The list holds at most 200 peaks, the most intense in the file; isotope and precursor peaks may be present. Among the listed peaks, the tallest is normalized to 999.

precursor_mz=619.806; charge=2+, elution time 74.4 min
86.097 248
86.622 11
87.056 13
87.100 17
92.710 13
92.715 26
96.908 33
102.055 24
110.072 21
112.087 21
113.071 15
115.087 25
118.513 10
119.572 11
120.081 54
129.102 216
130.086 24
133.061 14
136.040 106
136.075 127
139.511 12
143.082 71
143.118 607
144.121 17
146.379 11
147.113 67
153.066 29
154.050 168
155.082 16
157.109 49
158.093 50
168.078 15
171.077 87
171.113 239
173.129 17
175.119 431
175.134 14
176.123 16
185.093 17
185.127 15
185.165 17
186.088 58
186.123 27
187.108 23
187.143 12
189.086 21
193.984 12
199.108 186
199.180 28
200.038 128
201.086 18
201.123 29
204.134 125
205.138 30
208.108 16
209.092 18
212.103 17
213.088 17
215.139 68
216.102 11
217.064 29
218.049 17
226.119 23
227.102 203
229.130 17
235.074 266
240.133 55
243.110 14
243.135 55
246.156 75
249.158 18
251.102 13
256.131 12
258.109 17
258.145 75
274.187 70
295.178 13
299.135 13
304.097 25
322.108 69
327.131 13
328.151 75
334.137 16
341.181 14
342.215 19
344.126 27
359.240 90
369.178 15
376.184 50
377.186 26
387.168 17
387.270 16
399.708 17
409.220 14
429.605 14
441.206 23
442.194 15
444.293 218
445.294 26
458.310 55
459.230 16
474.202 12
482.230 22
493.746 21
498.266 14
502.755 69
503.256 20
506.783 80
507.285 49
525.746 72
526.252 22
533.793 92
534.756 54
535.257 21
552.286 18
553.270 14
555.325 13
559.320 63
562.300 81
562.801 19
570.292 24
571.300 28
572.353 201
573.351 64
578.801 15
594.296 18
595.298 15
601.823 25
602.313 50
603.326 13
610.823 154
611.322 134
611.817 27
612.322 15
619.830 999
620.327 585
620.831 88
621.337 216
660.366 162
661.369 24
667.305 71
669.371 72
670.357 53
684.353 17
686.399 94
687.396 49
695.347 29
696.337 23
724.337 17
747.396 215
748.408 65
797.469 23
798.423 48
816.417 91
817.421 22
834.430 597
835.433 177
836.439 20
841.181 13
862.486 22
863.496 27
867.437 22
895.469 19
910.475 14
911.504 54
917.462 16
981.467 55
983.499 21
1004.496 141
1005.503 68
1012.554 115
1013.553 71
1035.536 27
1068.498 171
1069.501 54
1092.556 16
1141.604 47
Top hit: AVSM[+15.9949]SSTDGLVR (99%)
Modified residues: oxidation on M4 | Share of listed intensity explained: 41% | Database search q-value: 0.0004 | Stretches of unproven order: A1-V2
Annotated peaks: y1 175.119; y2 274.187; y3 387.270; y4 444.293; y5 559.320; y6 660.366; y7 747.396; y8 834.430; y9 981.467; y10 1068.498; y10^2 534.756; b2 171.113; b3 258.145; y1-H2O 157.109; y1-NH3 158.093; y8-H2O 816.417; y9-CH4SO 917.462; y9-H2O^2 482.230; y10-CH4SO 1004.496; y10-CH4SO^2 502.755; y10-H2O^2 525.746; b3-H2O 240.133; b4-CH4SO 341.181; b4-H2O 387.168; b5-H2O 474.202; a2 143.118; internal ST-H2O 171.077; internal VS 187.108; internal ST 189.086; internal SM[+15.9949]-H2O 217.064; internal SM[+15.9949] 235.074; internal SM[+15.9949]S-H2O 304.097; internal SM[+15.9949]S 322.108; imm L/I 86.097; imm R-NH3 112.087; imm L/I iso1 87.100; a2 iso1 144.121; y1 iso1 176.123; y4 iso1 445.294; y10-CH4SO^2 iso1 503.256; y10-H2O^2 iso1 526.252; y10^2 iso1 535.257; y6 iso1 661.369; y8-H2O iso1 817.421; y8 iso1 835.433; y8 iso2 836.439; y10-CH4SO iso1 1005.503; y10 iso1 1069.501

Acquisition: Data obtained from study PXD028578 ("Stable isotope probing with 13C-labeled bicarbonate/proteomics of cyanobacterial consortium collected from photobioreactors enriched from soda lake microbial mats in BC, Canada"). Taxonomy: Phormidium sp. OSCR. The sample: material: cell pellet; treatment: 13C-bicarbonate (2% 13C); setting: stirred photobioreactor, 16:8 h light:dark. The protein sample was treated with trypsin for digestion. Instrument and fragmentation method: Q Exactive, HCD.